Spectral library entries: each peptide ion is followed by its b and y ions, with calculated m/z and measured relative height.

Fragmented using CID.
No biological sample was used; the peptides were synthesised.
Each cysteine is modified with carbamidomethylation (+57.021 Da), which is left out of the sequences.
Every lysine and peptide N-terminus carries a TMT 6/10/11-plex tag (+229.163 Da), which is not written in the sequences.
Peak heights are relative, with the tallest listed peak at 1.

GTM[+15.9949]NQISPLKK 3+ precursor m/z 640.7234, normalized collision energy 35
(287.192 0.03) [b1]
(367.270 0.07) [y2^2]
(376.276 0.18) [y1]
(388.239 0.06) [b2]
(423.812 0.01) [y3^2]
(472.339 1.00) [y4^2]
(515.855 0.38) [y5^2]
(535.275 0.07) [b3]
(572.397 0.16) [y6^2]
(649.318 0.07) [b4]
(693.448 0.08) [y8^2]
(733.534 0.09) [y2]
(766.965 0.05) [y9^2]
(772.947 0.19) [b10^2]
(777.376 0.19) [b5]
(817.489 0.05) [y10^2]
(846.618 0.19) [y3]
(890.460 0.11) [b6]
(943.670 0.33) [y4]
(977.492 0.13) [b7]
(1030.703 0.25) [y5]
(1143.786 0.03) [y6]

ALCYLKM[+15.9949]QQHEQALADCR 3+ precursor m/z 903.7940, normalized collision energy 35
(335.150 0.35) [y2]
(604.367 0.04) [b6^2]
(705.335 0.04) [y6]
(805.944 0.09) [b9^2]
(833.393 0.09) [y7]
(850.469 0.09) [b5]
(874.473 0.09) [b10^2]
(938.994 0.09) [b11^2]
(962.436 0.09) [y8]
(1003.024 0.09) [b12^2]
(1038.542 0.04) [b13^2]
(1095.084 0.09) [b14^2]
(1099.495 0.09) [y9]
(1130.603 0.09) [b15^2]
(1148.545 0.04) [y16^2]
(1188.116 1.00) [b16^2]
(1205.087 0.04) [y17^2]
(1268.132 0.04) [b17^2]

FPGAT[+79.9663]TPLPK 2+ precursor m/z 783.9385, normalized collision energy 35
(376.276 0.15) [y1]
(377.239 0.62) [b1]
(473.328 1.00) [y2]
(474.291 0.15) [b2]
(531.313 0.04) [b3]
(547.296 0.30) [y8^2]
(586.413 0.08) [y3]
(602.350 0.16) [b4]
(683.465 0.73) [y4]
(884.412 0.02) [b6]
(965.527 0.01) [y6]
(1036.564 0.01) [y7]
(1093.586 0.21) [y8]
(1094.548 0.17) [b8]
(1190.638 0.46) [y9]
(1191.601 0.20) [b9]